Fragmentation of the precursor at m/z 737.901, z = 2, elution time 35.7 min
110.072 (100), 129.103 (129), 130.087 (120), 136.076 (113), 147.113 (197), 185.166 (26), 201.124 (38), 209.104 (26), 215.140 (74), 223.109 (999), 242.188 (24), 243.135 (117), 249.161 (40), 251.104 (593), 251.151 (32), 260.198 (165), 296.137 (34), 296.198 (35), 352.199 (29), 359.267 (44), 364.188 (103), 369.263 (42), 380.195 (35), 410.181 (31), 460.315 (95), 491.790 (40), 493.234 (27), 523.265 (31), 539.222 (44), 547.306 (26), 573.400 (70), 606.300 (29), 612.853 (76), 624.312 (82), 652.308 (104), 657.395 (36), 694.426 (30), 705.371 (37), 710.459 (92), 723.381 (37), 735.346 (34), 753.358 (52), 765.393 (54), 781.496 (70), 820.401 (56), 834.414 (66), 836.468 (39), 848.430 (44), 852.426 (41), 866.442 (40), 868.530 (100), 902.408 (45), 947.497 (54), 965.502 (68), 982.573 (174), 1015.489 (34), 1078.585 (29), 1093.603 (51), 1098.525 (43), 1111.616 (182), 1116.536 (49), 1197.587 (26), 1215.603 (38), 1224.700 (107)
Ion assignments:
imm(H) 110.072
y(1)-H2O 129.103
y(1)-NH3 130.087
imm(Y) 136.076
y(1) 147.113
int. TV 201.124
int. AH 209.104
int. LT 215.140
a(2) 223.109
y(2)-H2O 242.188
int. LE 243.135
b(2) 251.104
int. HL 251.151
y(2) 260.198
int. SAH 296.137
int. HLT 352.199
y(3) 359.267
b(3) 364.188
int. NSAH 410.181
y(4) 460.315
y(9)^2 491.790
b(4) 493.234
y(10)-H2O^2 547.306
y(5) 573.400
y(11)^2 612.853
y(6) 710.459
y(7) 781.496
y(8) 868.530
b(8) 902.408
y(9) 982.573
b(9) 1015.489
y(10)-H2O 1093.603
b(10)-H2O 1098.525
y(10) 1111.616
b(10) 1116.536
b(11)-H2O 1197.587
b(11) 1215.603
y(11) 1224.700
Sequences that fit:
1) SYLENSAHLTVLK: 0.99
Modifications: none | Formula: C66H107N17O21 | Bond coverage: 11 of 12 | Protein: Titin (TTN, Q8WZ42) | Organism: Homo sapiens | Residues whose order the peaks leave open: S1-Y2

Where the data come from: The origin of the sample is Homo sapiens. The sample: clinical group: histologically normal; time: adult; material: heart; extract: basic reversed-phase peptide fractionation; method: basic reversed-phase fractionation, LTQ Orbitrap Velos; fraction: 26. Frag. method: HCD.